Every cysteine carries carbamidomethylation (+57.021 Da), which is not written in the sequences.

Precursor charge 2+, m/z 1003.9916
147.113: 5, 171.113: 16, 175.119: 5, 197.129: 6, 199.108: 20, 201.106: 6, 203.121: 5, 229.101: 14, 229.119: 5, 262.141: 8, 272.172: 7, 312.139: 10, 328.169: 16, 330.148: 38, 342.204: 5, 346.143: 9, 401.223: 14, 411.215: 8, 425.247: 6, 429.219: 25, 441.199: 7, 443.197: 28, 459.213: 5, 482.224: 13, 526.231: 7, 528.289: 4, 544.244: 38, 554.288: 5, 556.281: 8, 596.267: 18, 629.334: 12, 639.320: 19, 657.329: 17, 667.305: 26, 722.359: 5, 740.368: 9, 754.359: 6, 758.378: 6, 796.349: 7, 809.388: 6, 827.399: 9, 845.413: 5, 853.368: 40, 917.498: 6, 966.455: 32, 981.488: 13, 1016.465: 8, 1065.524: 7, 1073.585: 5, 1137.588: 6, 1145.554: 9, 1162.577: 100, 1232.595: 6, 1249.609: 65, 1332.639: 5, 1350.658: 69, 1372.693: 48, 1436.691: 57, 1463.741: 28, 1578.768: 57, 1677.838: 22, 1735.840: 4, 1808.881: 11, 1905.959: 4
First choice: TPMVDLTSPVLGEANGYDK, 99%
Modified residues: none
Monoisotopic mass: 2005.9667 Da
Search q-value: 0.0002
Taxon: Streptomyces rimosus
Measured neutral mass: 2005.969 Da
Order not fixed by the main ion series: T1-P2, G16-Y17
What each peak is:
147.11 y(1)
262.14 y(2)
482.22 y(4)
596.27 y(5)
667.31 y(6)
796.35 y(7)
853.37 y(8)
966.46 y(9)
1065.52 y(10)
1162.58 y(11)
1249.61 y(12)
1350.66 y(13)
1463.74 y(14)
1578.77 y(15)
1677.84 y(16)
1808.88 y(17)
199.11 b(2)
330.15 b(3)
429.22 b(4)
544.24 b(5)
657.33 b(6)
758.38 b(7)
845.41 b(8)
1145.55 y(11)-NH3
1332.64 y(13)-H2O
312.14 b(3)-H2O
526.23 b(5)-H2O
639.32 b(6)-H2O
740.37 b(7)-H2O
827.40 b(8)-H2O
171.11 a(2)
401.22 a(4)
629.33 a(6)
197.13 internal-PV
201.11 internal-PM-CO
229.10 internal-PM
229.12 internal-DL
328.17 internal-PMV
346.14 internal-MVD
443.20 internal-PMVD
556.28 internal-PMVDL

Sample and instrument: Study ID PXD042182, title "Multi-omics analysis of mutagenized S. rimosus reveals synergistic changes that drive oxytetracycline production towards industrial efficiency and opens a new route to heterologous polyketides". organism=Streptomyces rimosus subsp. rimosus. Digestion: trypsin. The data come from Q Exactive HF. These are deconvoluted peaks, so an ion of higher charge, the precursor included, can appear at its 1+ m/z.